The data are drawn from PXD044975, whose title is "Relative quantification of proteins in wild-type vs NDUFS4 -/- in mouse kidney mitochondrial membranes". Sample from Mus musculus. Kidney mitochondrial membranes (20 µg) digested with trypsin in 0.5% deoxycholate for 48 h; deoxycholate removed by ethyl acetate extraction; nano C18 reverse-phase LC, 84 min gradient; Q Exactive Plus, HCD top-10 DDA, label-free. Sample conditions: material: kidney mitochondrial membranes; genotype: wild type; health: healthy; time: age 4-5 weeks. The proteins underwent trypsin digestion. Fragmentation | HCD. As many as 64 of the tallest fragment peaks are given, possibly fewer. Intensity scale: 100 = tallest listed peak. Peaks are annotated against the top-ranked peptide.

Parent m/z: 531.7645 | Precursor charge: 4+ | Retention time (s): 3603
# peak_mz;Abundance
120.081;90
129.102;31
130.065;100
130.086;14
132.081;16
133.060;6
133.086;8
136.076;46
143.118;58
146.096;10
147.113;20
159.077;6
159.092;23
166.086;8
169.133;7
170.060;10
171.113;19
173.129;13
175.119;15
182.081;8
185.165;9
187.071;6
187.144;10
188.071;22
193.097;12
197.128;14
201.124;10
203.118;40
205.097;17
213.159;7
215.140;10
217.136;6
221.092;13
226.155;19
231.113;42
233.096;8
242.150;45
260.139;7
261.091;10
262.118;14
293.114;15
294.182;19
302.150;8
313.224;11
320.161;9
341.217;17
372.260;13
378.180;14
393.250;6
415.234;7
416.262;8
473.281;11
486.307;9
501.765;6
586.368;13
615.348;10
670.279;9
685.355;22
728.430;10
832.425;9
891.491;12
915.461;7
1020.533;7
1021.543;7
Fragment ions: y1 = 147.113; y3 = 372.260; y4 = 486.307; y5 = 615.348; y6 = 728.430; y7 = 891.491; y8 = 1020.533; b2 = 171.113; y1-H2O = 129.102; y1-NH3 = 130.086; y8-H2O^2 = 501.765; a2 = 143.118; immonium Y = 136.076; immonium W = 159.092; y8 13C = 1021.543
Match: GITWGEDTLMEYLENPKK - 90%
Molecular formula: C95H146N22O31S | Monoisotopic mass: 2123.0245 Da | Explained intensity: 26% | Cleavages seen: 8 of 17 | Source protein: Cytochrome c, somatic (Cycs, P62897) | Position in protein: 57-74